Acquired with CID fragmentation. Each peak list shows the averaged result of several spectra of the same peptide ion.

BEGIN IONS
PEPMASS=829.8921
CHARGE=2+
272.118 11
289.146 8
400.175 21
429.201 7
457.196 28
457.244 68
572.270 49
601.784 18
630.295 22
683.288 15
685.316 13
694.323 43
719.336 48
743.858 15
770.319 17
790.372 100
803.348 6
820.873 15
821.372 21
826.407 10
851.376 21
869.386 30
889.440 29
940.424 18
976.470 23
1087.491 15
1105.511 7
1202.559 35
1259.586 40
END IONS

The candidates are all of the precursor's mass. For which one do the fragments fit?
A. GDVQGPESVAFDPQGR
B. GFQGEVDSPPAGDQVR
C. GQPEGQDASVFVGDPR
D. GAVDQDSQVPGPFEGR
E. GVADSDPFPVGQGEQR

Select A (GDVQGPESVAFDPQGR). Per candidate, the matched b and y ions number 20 for A, 0 for B, 0 for C, 0 for D and 0 for E.

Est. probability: 0.99
Explained peaks: 272.118 is b3; 400.175 is b4; 429.201 is a5; 457.196 is b5; 457.244 is y4; 572.270 is y5; 601.784 is y11²⁺; 630.295 is y12²⁺; 683.288 is b7; 685.316 is y13-H2O²⁺; 694.323 is y13²⁺; 719.336 is y6; 743.858 is y14²⁺; 770.319 is b8; 790.372 is y7; 820.873 is precursor-H2O²⁺; 821.372 is precursor-NH3²⁺; 851.376 is b9-H2O; 869.386 is b9; 889.440 is y8; 940.424 is b10; 976.470 is y9; 1087.491 is b11; 1105.511 is y10; 1259.586 is y12